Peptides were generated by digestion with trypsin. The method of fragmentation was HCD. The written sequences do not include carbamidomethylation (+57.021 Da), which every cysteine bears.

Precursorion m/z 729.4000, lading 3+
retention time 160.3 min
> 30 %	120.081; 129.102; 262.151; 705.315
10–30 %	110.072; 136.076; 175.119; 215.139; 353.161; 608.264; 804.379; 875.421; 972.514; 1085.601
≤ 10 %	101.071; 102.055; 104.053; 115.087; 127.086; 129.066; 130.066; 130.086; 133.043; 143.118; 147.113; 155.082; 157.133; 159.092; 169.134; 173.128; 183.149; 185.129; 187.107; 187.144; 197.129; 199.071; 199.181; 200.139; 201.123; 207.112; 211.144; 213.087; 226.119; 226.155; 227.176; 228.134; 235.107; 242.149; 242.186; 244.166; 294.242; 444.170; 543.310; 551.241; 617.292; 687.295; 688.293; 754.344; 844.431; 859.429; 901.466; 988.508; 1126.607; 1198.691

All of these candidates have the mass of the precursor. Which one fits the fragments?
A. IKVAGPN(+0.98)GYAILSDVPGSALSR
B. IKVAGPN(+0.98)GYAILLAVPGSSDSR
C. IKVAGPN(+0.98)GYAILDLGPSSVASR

Select B (IKVAGPN(+0.98)GYAILLAVPGSSDSR).

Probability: 99%
Assignments:
  101.071 AG-CO internal
  127.086 GP-CO internal
  129.066 AG internal
  136.076 Y immonium
  155.082 GP internal
  157.133 AI-CO internal
  169.134 VP-CO internal
  175.119 y1
  185.129 AI internal
  197.129 VP internal
  199.181 IL-CO internal
  207.112 YA-CO internal
  213.087 PN(+0.98) internal
  226.119 AGP internal
  226.155 b5-H2O^2
  227.176 IL internal
  228.134 VAG internal
  235.107 YA internal
  242.186 b2
  262.151 y2
  353.161 y7^2
  444.170 PGSSD internal
  543.310 b11^2
  551.241 y5
  608.264 y6
  617.292 PN(+0.98)GYAI internal
  688.293 y7-NH3
  705.315 y7
  804.379 y8
  875.421 y9
  901.466 b9
  972.514 b10
  988.508 y10
  1085.601 b11
  1198.691 b12